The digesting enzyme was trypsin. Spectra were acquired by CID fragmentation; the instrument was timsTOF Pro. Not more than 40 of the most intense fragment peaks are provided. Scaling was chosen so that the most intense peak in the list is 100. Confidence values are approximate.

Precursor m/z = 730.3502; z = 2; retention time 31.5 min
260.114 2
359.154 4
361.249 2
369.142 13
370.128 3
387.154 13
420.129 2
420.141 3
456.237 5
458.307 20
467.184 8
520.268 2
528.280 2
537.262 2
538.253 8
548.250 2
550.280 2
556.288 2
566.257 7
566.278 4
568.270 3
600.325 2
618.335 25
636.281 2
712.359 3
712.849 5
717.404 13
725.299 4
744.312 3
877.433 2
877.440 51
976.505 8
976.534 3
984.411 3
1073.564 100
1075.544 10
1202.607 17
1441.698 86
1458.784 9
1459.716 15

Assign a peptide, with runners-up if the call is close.
  QEEPVC[+57.0215]VC[+57.0215]PTLK [0.99]

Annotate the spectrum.
361.249: y3
369.142: b3-H2O
370.128: b3-NH3
387.154: b3
420.141: int. C[+57.0215]VC[+57.0215]
458.307: y4
467.184: b4-NH3
528.280: y9-H2O²⁺
566.257: b5-NH3
600.325: y5-H2O
618.335: y5
717.404: y6
725.299: b6-H2O
877.433: y7
976.505: y8
984.411: b8-H2O
1073.564: y9
1202.607: y10
1459.716: p

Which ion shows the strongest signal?
The ion observed at m/z 1073.564 is y9. It represents the last 9 residues (PVCVCPTLK), charge 1+.